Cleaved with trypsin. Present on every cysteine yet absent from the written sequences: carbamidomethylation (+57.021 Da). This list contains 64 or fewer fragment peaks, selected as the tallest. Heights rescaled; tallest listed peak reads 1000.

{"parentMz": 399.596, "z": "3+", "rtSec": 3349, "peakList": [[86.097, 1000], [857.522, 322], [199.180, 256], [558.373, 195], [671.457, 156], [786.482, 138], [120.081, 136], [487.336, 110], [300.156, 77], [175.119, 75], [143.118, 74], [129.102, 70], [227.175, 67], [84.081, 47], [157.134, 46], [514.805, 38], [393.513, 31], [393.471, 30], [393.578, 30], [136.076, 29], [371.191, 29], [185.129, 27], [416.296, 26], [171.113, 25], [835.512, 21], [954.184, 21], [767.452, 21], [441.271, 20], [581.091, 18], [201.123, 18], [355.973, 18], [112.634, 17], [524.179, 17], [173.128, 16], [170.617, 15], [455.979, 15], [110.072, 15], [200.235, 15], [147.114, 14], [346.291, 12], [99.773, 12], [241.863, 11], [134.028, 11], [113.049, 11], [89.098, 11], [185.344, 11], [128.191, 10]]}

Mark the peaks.
y1 +R (175.119); y3 +LK (416.296); y4 +A (487.336); y5 +A (558.373); y6 +L (671.457); y7 +D (786.482); y8 +A (857.522); b2 +LL (227.175); a2 (199.180); internal-IA-28 (157.134); internal-IA (185.129); internal-IAD (300.156); internal-ADLA (371.191); immonium K-17 (84.081); immonium L/I (86.097)

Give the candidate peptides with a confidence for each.
LLIADLAALKR
Posterior probability: 99%